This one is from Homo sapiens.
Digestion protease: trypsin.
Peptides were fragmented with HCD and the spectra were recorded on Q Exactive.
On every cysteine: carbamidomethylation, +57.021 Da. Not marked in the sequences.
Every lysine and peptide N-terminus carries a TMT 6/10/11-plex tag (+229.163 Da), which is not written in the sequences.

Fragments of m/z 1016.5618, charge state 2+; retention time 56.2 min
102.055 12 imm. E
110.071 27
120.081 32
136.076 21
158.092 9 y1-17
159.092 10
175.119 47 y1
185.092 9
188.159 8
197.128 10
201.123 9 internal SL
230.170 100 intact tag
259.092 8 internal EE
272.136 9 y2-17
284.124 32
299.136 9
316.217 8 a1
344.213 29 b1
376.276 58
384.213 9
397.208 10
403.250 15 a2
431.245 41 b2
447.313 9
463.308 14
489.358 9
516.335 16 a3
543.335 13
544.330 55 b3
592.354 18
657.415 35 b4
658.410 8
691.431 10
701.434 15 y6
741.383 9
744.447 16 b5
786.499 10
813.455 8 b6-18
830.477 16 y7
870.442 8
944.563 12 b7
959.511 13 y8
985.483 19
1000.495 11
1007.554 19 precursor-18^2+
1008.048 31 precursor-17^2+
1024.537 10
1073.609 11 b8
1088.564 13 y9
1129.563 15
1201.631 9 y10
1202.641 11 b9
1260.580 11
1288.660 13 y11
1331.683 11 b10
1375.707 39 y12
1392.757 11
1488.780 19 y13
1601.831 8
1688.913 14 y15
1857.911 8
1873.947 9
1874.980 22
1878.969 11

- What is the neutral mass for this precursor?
  Take the m/z, subtract 1.00728, multiply what remains by 2, and you get 2031.109 Da.

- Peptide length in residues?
  Number of residues: 16.

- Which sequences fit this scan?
  NSLISSLEEEVSILNR, secure

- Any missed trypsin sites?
  Zero missed sites.

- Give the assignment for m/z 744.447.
  The peak at m/z 744.447 is assigned to b5, which represents the first 5 residues (NSLIS), charge 1+.

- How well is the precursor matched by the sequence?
  We calculate m/z 1016.5598, so the error is +1.9 ppm.

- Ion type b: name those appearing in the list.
  b1, b2, b3, b4, b5, b7, b8, b9 and b10.